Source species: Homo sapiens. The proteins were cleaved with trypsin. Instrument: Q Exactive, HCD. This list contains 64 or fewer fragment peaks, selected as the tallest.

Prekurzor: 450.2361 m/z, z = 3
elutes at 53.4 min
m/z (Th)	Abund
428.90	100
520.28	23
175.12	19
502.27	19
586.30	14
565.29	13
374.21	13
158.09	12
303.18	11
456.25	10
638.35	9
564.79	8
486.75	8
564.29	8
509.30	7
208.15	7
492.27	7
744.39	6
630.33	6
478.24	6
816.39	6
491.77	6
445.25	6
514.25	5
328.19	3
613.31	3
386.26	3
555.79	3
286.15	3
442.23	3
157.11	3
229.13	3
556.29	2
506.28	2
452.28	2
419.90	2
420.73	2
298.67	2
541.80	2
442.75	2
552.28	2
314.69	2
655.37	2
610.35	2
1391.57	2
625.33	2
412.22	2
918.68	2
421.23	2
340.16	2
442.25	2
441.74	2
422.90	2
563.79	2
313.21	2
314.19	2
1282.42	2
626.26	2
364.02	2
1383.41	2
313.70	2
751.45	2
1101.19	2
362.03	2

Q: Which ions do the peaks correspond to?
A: y1 +R = 175.12, y3 +GA = 303.18, y4 +A = 374.21, y5 +A = 445.25, y6 +G = 502.27, y7 +Q = 630.33, y9 +GE = 816.39, y10++ +R = 486.75, b9++ = 552.28, y1-H2O = 157.11, y1-NH3 = 158.09, y2-NH3 = 229.13, y3-NH3 = 286.15, y7-NH3 = 613.31, y10-NH3++ = 478.24, b4-CH4SO = 655.37, p-CH4SO+++ = 428.90

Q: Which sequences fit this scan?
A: [+229.1629]-M[+15.9949]RGEQGAAGAR [0.99]

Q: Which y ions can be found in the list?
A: y1, y3, y4, y5, y6, y7, y9 and y10.

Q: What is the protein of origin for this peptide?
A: N-acetylglucosamine-6-phosphate deacetylase (AMDHD2, Q9Y303), residues 1 to 11.

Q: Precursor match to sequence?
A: The theoretical m/z is 450.2366, which gives an error of -1.1 ppm.

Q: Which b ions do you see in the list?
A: b9.